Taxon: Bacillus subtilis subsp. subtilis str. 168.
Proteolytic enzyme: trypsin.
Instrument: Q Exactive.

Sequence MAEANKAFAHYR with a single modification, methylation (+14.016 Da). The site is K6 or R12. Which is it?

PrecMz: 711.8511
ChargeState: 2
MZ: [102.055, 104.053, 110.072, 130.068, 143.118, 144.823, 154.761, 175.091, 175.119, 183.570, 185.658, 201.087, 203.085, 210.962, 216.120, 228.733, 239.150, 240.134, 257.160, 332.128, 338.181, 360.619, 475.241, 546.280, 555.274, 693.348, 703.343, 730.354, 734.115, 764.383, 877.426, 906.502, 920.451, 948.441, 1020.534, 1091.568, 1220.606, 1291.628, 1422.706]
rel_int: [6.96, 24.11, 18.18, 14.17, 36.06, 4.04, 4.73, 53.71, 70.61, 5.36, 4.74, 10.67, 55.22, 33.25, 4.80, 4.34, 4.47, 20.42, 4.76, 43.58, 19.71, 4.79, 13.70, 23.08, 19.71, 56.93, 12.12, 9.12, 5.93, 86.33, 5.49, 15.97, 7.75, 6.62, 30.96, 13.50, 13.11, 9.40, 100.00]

Modification at K6 explains y_1 at 175.119, y_5 at 693.348 and y_6 at 764.383; modification at R12 does not. The modification is placed on K6, which gives MAEANK(+14.02)AFAHYR.

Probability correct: 90%
Peak labels:
ion	m/z
y_6	764.383
y_1	175.119
y_5	693.348
b_2	203.085
a_2	175.091
b_3	332.128
y_8	1020.534
M immonium	104.053
y_4	546.280
y_2	338.181
H immonium	110.072
y_7	906.502
y_3	475.241
y_9	1091.568
y_10	1220.606
precursor-NH3++	703.343
internal AE	201.087
b_7	730.354
E immonium	102.055
b_8	877.426
internal NK(+14.02)	257.160